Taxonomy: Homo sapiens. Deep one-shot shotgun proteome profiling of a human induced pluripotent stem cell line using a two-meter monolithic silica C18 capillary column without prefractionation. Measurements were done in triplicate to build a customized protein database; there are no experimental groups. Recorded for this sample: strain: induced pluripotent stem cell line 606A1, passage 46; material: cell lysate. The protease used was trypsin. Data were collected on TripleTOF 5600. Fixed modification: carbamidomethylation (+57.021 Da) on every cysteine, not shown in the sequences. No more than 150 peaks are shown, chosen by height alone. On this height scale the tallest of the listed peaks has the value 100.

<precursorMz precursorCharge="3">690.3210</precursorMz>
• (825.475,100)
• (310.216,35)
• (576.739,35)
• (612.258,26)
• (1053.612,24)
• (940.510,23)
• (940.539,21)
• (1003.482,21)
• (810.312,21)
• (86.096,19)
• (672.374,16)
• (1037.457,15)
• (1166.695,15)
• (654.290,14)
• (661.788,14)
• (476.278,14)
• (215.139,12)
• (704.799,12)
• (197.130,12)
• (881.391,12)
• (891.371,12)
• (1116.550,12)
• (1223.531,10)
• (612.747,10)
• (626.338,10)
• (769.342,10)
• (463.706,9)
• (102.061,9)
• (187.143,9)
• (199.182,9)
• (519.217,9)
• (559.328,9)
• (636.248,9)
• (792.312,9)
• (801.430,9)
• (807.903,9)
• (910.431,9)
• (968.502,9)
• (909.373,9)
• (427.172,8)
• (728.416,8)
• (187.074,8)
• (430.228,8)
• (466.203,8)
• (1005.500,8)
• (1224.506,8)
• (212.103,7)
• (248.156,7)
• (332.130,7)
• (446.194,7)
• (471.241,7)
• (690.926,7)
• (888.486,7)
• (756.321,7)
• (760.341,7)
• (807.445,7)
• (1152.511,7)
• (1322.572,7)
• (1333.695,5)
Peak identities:
576.739	b11 2+
612.258	b12 2+
661.788	b13 2+
891.371	b8
1223.531	b12
446.194	b8 2+
1322.572	b13
Likeliest peptide: QEESRSSSSSSAVCQGARR
Match confidence: low
Also possible: nothing close
Neutral mass: 2067.941 Da